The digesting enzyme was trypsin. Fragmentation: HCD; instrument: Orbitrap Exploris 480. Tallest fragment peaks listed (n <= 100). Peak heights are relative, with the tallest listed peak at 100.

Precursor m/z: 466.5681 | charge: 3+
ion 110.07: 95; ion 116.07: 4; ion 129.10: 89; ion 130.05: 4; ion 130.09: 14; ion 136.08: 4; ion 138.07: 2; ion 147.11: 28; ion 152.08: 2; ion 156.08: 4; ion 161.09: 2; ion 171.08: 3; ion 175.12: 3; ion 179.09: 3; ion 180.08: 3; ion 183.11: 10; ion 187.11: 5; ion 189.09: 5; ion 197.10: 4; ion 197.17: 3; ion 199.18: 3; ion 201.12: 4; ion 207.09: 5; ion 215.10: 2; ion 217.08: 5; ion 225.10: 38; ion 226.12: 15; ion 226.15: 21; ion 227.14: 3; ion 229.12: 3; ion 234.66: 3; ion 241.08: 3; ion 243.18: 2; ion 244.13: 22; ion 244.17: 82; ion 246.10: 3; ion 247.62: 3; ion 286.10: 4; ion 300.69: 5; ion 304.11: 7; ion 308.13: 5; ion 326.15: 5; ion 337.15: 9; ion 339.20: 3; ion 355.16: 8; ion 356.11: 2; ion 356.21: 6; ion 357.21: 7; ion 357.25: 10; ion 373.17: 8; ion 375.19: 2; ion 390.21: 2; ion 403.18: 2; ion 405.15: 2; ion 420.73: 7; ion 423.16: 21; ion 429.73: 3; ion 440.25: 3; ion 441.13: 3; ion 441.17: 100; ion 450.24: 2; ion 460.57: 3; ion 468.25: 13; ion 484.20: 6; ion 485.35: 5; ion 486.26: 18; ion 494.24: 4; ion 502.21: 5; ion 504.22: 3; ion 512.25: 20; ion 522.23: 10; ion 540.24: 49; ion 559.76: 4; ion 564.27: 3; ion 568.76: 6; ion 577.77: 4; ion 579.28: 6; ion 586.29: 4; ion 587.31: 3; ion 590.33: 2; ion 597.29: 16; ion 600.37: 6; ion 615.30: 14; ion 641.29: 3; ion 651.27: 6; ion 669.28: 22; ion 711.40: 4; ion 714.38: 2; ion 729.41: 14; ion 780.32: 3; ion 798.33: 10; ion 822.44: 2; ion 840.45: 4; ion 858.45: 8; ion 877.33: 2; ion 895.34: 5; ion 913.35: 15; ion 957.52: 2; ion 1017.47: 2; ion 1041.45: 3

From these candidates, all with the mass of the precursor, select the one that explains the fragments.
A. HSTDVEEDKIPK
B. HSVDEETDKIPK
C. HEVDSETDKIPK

A - HSTDVEEDKIPK. b and y ions matched: 21 for A, 13 for B and 11 for C.

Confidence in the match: 0.99
Peaks accounted for:
| m/z | ion |
|---|---|
| 110.07 | immonium H |
| 129.10 | y1-18 |
| 130.09 | y1-17 |
| 147.11 | y1 |
| 161.09 | int(ST-28) |
| 171.08 | int(ST-18) |
| 187.11 | int(DV-28) |
| 189.09 | int(ST) |
| 197.10 | a2 |
| 201.12 | int(VE-28) |
| 207.09 | b2-18 |
| 215.10 | int(DV) |
| 217.08 | int(TD) |
| 225.10 | b2 |
| 226.15 | y2-18 |
| 227.14 | y2-17 |
| 229.12 | int(VE) |
| 234.66 | y4-17^2 |
| 243.18 | y4^2 |
| 244.13 | int(DK) |
| 244.17 | y2 |
| 286.10 | int(STD-18) |
| 300.69 | y5^2 |
| 304.11 | int(STD) |
| 308.13 | b3-18 |
| 326.15 | b3 |
| 355.16 | int(EDK-18) |
| 356.21 | y6-18^2 |
| 357.21 | int(DKI) |
| 357.25 | y3 |
| 373.17 | int(EDK) |
| 403.18 | int(STDV) |
| 420.73 | y7-18^2 |
| 423.16 | b4-18 |
| 429.73 | y7^2 |
| 441.17 | b4 |
| 460.57 | precursor-18^3 |
| 485.35 | y4 |
| 486.26 | int(EDKI) |
| 502.21 | int(EEDK) |
| 512.25 | a5 |
| 522.23 | b5-18 |
| 540.24 | b5 |
| 568.76 | b10-18^2 |
| 577.77 | b10^2 |
| 587.31 | y10^2 |
| 600.37 | y5 |
| 641.29 | a6 |
| 651.27 | b6-18 |
| 669.28 | b6 |
| 711.40 | y6-18 |
| 729.41 | y6 |
| 780.32 | b7-18 |
| 798.33 | b7 |
| 840.45 | y7-18 |
| 858.45 | y7 |
| 895.34 | b8-18 |
| 913.35 | b8 |
| 957.52 | y8 |
| 1041.45 | b9 |